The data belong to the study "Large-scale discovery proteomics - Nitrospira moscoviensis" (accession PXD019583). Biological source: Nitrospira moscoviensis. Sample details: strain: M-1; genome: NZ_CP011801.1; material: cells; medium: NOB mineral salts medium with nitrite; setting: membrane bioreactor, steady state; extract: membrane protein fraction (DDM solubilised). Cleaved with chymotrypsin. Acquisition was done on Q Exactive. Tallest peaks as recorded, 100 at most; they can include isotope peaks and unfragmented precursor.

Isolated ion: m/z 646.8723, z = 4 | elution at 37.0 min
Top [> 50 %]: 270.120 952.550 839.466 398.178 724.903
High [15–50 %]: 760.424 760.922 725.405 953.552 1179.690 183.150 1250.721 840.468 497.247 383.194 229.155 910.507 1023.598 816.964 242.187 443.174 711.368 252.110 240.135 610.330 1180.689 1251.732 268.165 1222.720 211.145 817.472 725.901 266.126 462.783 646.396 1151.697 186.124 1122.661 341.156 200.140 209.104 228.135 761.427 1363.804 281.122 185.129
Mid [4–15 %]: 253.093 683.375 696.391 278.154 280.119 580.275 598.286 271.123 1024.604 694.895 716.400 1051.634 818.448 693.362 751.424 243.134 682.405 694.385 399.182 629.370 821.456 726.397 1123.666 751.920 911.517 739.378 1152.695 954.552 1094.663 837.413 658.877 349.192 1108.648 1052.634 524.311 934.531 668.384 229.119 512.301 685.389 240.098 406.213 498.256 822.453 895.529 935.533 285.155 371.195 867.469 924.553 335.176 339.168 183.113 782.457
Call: LKPAVDGTGIIAGGAVRAVVELVGAHN [very strong]
Mods: none
Molecular formula: C114H194N34O34
Calculated monoisotopic mass: 2583.4497 Da
Precursor error: +4.0 ppm
Cleavages seen: 13 of 26
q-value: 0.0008
Source protein: Small ribosomal subunit protein uS5 (rpsE, A0A0K2G9K2)
Position in protein: 95-121
Taxon: Nitrospira moscoviensis
Termini: one end was not made by the enzyme
Order not fixed by the main ion series: L1-K2, P3-G9, A15-V20, H26-N27
Peaks accounted for:
185.129: int(IA)
209.104: int(AH)
228.135: int(GAV)
229.119: int(VE)
242.187: b2
243.134: int(EL)
252.110: y2-H2O
253.093: y2-NH3
266.126: int(GAH)
268.165: int(PAV)
270.120: y2
271.123: y2 isotope
285.155: int(GGAV)
341.156: y3
383.194: int(PAVD)
398.178: y4
399.182: y4 isotope
497.247: y5
524.311: b11-H2O++
610.330: y6
658.877: y13-H2O++
696.391: y14++
716.400: y15-NH3++
724.903: y15++
725.405: y15++ isotope
725.901: y15++ 2nd isotope
726.397: y15++ 3rd isotope
739.378: y7
751.424: y16-H2O++
751.920: y16-H2O++ isotope
760.424: y16++
760.922: y16++ isotope
761.427: y16++ 2nd isotope
816.964: y17++
817.472: y17++ isotope
821.456: b9-H2O
822.453: b9-H2O isotope
839.466: b9
840.468: b9 isotope
924.553: a10
934.531: b10-H2O
935.533: b10-H2O isotope
952.550: b10
953.552: b10 isotope
954.552: b10 2nd isotope
1122.661: b24++
1222.720: a14
1250.721: b14
1251.732: b14 isotope